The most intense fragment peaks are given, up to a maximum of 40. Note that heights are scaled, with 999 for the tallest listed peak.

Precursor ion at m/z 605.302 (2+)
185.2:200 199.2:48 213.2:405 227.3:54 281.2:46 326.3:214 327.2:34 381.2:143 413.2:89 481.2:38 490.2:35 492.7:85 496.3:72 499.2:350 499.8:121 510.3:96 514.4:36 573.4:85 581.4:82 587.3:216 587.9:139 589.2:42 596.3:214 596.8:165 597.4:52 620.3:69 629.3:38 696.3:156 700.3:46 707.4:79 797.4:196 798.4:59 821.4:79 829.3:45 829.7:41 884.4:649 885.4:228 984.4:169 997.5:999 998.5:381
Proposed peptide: VIISTDAESM(ox)K
How sure: 0.99
Lower-ranked matches: -
Mods: oxidation on M10; Share of listed intensity explained: 75%; Backbone bonds with an ion: 7 of 10; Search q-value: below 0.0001; Protein match: Enoyl reductase (ER) domain-containing protein (AB1Y20_020016, A0AB34JWU6); Stretches of unproven order: V1-I2, S9-K11
Marked peaks: 997.5 is y(9), 884.4 is y(8), 213.2 is b(2), 998.5 is y(9) iso1, 499.2 is y(9)^2, 885.4 is y(8) iso1, 326.3 is b(3), 596.3 is prec-18^2, 185.2 is a(2), 797.4 is y(7), 696.3 is y(6), 381.2 is y(3), 510.3 is y(4), 413.2 is b(4), 581.4 is y(5), 496.3 is b(5)-18, 798.4 is y(7) iso1, 700.3 is b(7), 829.3 is b(8), 629.3 is b(6), 514.4 is b(5), 490.2 is y(9)-18^2

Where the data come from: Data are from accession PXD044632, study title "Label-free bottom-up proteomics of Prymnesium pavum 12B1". This sample is of Prymnesium parvum origin. Conditions of this sample: strain: 12B1; material: lyophilized cell pellet; extract: tryptic peptides (urea/SDS lysate). Peptides were generated by digestion with trypsin. The spectra come from Orbitrap Fusion, and fragmentation was by CID. Fragment m/z values are accurate only to about 0.5.